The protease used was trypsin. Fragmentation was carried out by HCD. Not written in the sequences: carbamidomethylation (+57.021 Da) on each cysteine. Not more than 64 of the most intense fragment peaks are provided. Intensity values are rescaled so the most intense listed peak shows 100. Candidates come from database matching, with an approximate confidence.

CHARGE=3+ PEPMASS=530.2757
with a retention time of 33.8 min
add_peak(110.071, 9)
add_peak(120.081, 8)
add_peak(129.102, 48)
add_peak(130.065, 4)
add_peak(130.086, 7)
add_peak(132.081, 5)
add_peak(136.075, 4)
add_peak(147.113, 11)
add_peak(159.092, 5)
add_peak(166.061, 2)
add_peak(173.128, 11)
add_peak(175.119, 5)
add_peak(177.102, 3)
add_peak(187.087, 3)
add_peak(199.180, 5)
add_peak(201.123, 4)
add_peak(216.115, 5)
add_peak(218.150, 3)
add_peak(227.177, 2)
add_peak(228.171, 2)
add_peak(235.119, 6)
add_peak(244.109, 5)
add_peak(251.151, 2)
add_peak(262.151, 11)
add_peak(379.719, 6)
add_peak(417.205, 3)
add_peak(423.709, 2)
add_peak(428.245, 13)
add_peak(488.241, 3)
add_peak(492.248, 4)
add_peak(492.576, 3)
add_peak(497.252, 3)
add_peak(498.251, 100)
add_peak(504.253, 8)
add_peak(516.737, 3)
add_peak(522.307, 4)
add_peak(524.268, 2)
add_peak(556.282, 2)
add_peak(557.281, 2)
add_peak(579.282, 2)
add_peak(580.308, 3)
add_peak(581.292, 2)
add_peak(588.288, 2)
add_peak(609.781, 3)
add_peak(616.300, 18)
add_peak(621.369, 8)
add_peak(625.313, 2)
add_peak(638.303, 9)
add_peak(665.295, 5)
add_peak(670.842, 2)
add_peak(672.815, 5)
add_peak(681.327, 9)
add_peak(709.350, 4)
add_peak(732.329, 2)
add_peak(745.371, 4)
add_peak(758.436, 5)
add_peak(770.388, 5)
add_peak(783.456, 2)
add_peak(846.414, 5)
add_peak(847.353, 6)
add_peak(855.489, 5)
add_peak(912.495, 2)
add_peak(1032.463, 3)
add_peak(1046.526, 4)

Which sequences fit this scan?
VKWESLHQEFSAK
Confidence: high
Other contenders: n/a

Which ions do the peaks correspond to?
| m/z | ion |
|---|---|
| 110.071 | immonium H |
| 120.081 | immonium F |
| 129.102 | y1-H2O |
| 130.086 | y1-NH3 |
| 147.113 | y1 |
| 159.092 | immonium W |
| 201.123 | y2-NH3 |
| 218.150 | y2 |
| 228.171 | b2 |
| 423.709 | y7^2 |
| 497.252 | y12^3 |
| 524.268 | prec-H2O^3 |
| 579.282 | y10-H2O^2 |
| 581.292 | y5 |
| 588.288 | y10^2 |
| 672.815 | y11-NH3^2 |
| 681.327 | y11^2 |
| 709.350 | y6 |
| 745.371 | y12^2 |
| 846.414 | y7 |
| 1046.526 | y9 |